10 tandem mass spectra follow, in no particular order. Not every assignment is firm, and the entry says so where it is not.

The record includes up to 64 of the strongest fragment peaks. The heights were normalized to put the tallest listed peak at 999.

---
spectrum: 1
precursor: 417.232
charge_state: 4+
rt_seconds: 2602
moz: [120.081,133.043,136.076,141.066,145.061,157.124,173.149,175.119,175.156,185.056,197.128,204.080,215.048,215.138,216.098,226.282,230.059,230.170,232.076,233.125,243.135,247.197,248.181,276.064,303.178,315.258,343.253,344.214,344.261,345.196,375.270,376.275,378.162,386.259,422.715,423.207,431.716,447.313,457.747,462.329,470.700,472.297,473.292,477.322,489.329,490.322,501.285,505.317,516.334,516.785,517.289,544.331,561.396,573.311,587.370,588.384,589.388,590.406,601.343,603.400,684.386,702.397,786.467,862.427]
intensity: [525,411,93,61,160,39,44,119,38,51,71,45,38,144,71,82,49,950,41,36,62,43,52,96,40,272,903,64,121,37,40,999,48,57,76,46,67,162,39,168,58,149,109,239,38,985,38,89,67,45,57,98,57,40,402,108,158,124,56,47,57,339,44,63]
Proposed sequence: (+229.16)-LFVSGAC(+57.02)DAS(-18.01)AK(+229.16)
Posterior probability: 90%
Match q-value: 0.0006
Taxon: Homo sapiens
Interpreted peaks:
376.28 → y1+
447.31 → y2+
516.33 → y3+
587.37 → y4+
702.40 → y5+
862.43 → y6+
431.72 → y6++
343.25 → b1+
490.32 → b2+
589.39 → b3+
684.39 → y5-H2O+
422.72 → y6-H2O++
423.21 → y6-NH3++
786.47 → b6-H2O+
315.26 → a1+
462.33 → a2+
561.40 → a3+
141.07 → int(AS(-18.01))
145.06 → int(SG)
204.08 → int(AC(+57.02)-CO)
216.10 → int(SGA)
232.08 → int(AC(+57.02))
276.06 → int(C(+57.02)D)
120.08 → imm. F
133.04 → imm. C(cam)
230.17 → tag ion

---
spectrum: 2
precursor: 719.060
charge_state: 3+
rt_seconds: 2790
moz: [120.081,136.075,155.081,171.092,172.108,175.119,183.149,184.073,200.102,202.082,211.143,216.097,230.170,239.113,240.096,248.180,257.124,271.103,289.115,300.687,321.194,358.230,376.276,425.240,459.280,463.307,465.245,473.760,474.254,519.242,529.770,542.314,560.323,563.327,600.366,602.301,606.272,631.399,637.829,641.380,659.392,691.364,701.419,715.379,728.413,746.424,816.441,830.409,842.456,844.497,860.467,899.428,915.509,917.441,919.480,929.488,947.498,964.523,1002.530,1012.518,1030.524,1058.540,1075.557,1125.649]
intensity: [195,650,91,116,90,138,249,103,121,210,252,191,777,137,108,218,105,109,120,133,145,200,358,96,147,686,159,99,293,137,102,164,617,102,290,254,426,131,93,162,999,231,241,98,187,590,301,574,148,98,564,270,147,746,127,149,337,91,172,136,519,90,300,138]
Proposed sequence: (+229.16)-ET(+27.99)NLDSLPLVDTHSK(+229.16)
Posterior probability: 85%
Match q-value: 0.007
Taxon: Homo sapiens
Interpreted peaks:
376.28 → y1+
463.31 → y2+
600.37 → y3+
300.69 → y3++
701.42 → y4+
816.44 → y5+
915.51 → y6+
1125.65 → y8+
563.33 → y8++
602.30 → b3+
715.38 → b4+
830.41 → b5+
917.44 → b6+
1030.52 → b7+
899.43 → b6-H2O+
1012.52 → b7-H2O+
1002.53 → a7+
425.24 → int(PLVD)
230.17 → tag ion

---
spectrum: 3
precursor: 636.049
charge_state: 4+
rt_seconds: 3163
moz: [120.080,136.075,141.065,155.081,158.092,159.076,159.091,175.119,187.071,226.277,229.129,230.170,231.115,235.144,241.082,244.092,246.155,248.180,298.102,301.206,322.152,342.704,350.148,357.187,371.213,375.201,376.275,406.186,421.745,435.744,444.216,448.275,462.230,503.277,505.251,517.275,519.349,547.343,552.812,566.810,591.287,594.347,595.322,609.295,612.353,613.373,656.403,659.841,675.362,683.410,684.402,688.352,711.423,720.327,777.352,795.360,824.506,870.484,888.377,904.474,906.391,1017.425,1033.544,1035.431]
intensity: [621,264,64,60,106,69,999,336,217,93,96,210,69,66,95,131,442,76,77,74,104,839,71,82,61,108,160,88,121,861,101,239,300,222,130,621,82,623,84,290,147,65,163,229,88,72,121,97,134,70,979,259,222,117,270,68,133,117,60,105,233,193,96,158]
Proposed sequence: unassigned

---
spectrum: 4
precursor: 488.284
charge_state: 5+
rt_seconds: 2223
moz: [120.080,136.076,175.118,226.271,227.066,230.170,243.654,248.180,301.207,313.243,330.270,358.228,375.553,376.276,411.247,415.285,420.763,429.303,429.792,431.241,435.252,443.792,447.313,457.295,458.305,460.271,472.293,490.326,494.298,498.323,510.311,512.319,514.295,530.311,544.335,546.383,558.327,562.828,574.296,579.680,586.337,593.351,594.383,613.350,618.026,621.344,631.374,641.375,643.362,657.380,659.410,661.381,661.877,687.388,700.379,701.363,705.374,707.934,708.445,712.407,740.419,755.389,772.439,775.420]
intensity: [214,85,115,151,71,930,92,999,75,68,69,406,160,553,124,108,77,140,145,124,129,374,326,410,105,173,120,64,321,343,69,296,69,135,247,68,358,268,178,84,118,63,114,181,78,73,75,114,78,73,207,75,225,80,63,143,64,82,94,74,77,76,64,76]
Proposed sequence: (+229.16)-AGVENGK(+229.16)PTHFTVYTK(+229.16) picked at isotope +1
Posterior probability: 70%
Runners-up: (+229.16)-AGVEN(+0.98)GK(+229.16)PTHFTVYTK(+229.16) (30%)
Taxon: Homo sapiens
Interpreted peaks (top candidate):
376.28 → y1+
420.76 → y5++
494.30 → y6++
562.83 → y7++
375.55 → y7+++
613.35 → y8++
661.88 → y9++
579.68 → y11+++
301.21 → b1+
358.23 → b2+
457.30 → b3+
586.34 → b4+
700.38 → b5+
429.30 → a3+
120.08 → imm. F
136.08 → imm. Y

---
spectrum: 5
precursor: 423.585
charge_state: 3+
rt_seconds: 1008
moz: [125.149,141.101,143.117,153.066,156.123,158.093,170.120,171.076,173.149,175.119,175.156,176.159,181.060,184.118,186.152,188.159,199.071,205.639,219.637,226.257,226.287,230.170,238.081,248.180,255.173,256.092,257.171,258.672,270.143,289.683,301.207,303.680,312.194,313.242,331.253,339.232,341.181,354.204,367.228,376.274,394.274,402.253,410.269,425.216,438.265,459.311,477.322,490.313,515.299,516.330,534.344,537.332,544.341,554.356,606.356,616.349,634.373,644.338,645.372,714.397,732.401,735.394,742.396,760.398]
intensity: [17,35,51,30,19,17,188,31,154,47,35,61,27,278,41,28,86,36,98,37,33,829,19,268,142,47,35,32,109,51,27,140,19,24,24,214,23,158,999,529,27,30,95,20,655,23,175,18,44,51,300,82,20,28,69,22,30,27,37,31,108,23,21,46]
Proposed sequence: (+229.16)-HAVS(-18.01)EGTK(+229.16)
Posterior probability: 85%
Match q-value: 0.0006
Interpreted peaks:
376.27 → y1+
477.32 → y2+
534.34 → y3+
732.40 → y5+
367.23 → b1+
184.12 → b1++
438.27 → b2+
219.64 → b2++
537.33 → b3+
606.36 → b4+
303.68 → b4++
735.39 → b5+
459.31 → y2-H2O+
516.33 → y3-H2O+
258.67 → y3-H2O++
645.37 → y4-H2O+
714.40 → y5-H2O+
339.23 → a1+
410.27 → a2+
171.08 → int(S(-18.01)E-CO)
181.06 → int(S(-18.01)E-H2O)
199.07 → int(S(-18.01)E)
238.08 → int(S(-18.01)EG-H2O)
256.09 → int(S(-18.01)EG)
230.17 → tag ion

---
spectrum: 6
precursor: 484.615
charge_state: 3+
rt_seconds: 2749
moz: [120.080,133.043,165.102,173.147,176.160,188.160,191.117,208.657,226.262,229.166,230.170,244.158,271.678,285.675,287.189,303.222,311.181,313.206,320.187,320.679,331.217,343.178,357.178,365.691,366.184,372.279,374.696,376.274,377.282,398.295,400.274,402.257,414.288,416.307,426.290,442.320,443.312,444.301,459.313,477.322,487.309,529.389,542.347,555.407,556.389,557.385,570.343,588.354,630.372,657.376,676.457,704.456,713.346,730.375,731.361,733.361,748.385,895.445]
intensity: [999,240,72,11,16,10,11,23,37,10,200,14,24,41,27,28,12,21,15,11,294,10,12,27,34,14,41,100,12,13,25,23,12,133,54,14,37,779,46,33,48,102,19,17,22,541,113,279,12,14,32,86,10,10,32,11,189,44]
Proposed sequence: (+229.16)-TIIFC(+57.02)ET(-18.01)K(+229.16)
Posterior probability: 55%
Runners-up: (+229.16)-TIIFC(+57.02)E(-18.01)TK(+229.16) (35%)
Taxon: Homo sapiens
Interpreted peaks (top candidate):
376.27 → y1+
459.31 → y2+
588.35 → y3+
748.39 → y4+
374.70 → y4++
895.45 → y5+
331.22 → b1+
444.30 → b2+
557.39 → b3+
704.46 → b4+
570.34 → y3-H2O+
285.68 → y3-H2O++
730.38 → y4-H2O+
731.36 → y4-NH3+
365.69 → y4-H2O++
366.18 → y4-NH3++
426.29 → b2-H2O+
303.22 → a1+
416.31 → a2+
529.39 → a3+
676.46 → a4+
120.08 → imm. F
133.04 → imm. C(cam)
230.17 → tag ion

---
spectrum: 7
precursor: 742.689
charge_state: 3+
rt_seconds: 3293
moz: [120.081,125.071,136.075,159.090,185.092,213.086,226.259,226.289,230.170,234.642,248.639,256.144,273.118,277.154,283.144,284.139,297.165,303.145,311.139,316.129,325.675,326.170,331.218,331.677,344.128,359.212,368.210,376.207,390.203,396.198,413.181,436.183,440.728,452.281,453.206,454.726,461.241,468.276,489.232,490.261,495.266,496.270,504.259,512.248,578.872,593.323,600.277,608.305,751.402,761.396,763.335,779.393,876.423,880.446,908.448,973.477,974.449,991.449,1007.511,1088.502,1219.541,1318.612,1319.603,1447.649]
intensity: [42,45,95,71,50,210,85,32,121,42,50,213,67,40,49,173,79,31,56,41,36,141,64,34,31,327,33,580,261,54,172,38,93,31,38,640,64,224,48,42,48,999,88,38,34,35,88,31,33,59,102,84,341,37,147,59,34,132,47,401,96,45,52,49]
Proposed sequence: (+229.16)-EHPWEVMPDLYFYRD
Posterior probability: 99%
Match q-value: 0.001
Interpreted peaks:
453.21 → y3+
600.28 → y4+
763.34 → y5+
876.42 → y6+
991.45 → y7+
1088.50 → y8+
1219.54 → y9+
1318.61 → y10+
1447.65 → y11+
359.21 → b1+
496.27 → b2+
248.64 → b2++
593.32 → b3+
297.17 → b3++
390.20 → b4++
908.45 → b5+
454.73 → b5++
1007.51 → b6+
504.26 → b6++
273.12 → y2-NH3+
436.18 → y3-NH3+
761.40 → b4-H2O+
331.22 → a1+
468.28 → a2+
880.45 → a5+
185.09 → int(PD-CO)
213.09 → int(PD)
256.14 → int(PW-CO)
277.15 → int(LY)
283.14 → int(YF-CO)
284.14 → int(PW)
311.14 → int(YF)
316.13 → int(WE)
326.17 → int(PDL)
344.13 → int(MPD)
413.18 → int(PWE)
489.23 → int(PDLY)
512.25 → int(PWEV)
120.08 → imm. F
136.08 → imm. Y
159.09 → imm. W
230.17 → tag ion

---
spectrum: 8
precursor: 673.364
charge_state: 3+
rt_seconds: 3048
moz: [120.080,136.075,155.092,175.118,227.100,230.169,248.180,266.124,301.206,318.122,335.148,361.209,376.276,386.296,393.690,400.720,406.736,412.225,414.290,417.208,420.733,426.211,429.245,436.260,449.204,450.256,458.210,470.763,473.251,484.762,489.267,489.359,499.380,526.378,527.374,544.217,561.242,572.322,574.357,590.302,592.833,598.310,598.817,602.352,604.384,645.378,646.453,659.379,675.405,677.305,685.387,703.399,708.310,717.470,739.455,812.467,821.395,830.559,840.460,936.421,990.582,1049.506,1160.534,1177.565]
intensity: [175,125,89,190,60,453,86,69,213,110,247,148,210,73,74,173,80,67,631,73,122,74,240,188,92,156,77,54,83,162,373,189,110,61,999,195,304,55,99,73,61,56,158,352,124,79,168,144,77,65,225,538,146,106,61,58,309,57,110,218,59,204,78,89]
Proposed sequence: (+229.16)-QN(+0.98)GM(+15.99)HTLC(+57.02)LLDIK(+229.16)
Posterior probability: 90%
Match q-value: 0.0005
Taxon: Homo sapiens
Interpreted peaks:
376.28 → y1+
489.36 → y2+
604.38 → y3+
717.47 → y4+
830.56 → y5+
990.58 → y6+
473.25 → b2+
677.31 → b4+
458.21 → b6++
449.20 → b6-H2O++
230.17 → tag ion

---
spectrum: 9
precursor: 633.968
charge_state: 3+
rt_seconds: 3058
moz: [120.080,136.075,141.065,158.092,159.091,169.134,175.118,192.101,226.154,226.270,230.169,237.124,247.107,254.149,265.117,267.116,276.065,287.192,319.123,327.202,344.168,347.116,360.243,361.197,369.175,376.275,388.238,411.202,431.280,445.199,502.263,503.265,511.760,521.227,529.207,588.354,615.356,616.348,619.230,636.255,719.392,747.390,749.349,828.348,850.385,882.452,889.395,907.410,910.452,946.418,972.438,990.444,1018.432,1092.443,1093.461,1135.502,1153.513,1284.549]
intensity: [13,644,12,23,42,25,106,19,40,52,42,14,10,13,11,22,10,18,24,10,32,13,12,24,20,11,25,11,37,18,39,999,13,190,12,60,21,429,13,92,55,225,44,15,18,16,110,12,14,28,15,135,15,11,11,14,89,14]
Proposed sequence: not identified

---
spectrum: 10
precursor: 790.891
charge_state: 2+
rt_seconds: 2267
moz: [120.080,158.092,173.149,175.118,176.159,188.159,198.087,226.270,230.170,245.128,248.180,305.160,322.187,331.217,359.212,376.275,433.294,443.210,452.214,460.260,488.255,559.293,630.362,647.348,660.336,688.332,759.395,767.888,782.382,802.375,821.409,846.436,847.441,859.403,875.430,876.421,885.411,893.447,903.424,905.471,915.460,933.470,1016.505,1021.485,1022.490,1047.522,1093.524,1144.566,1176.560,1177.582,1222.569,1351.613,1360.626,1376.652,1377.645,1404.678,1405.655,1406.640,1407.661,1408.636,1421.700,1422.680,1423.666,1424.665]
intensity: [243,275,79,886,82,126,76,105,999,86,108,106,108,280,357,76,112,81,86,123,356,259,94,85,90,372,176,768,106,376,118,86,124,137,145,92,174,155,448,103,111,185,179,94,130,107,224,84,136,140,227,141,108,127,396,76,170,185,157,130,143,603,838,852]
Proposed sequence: (+229.16)-EEAENTLQS(+27.99)FR
Posterior probability: 90%
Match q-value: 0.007
Taxon: Homo sapiens
Interpreted peaks:
175.12 → y1+
322.19 → y2+
893.45 → y7+
1022.49 → y8+
1093.52 → y9+
1222.57 → y10+
359.21 → b1+
488.26 → b2+
559.29 → b3+
688.33 → b4+
802.38 → b5+
903.42 → b6+
1016.51 → b7+
1144.57 → b8+
158.09 → y1-NH3+
305.16 → y2-NH3+
875.43 → y7-H2O+
876.42 → y7-NH3+
885.41 → b6-H2O+
331.22 → a1+
460.26 → a2+
660.34 → a4+
782.38 → parent-NH3++
120.08 → imm. F
230.17 → tag ion

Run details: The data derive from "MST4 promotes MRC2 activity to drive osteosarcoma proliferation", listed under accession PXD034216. Species: Homo sapiens. The sample: strain: SaOS-2; material: osteosarcoma cells; tmt mix: MST4 overexpression and empty vector control, three replicates each. The peptides come from proteins digested with trypsin. These are HCD spectra acquired on Orbitrap Fusion.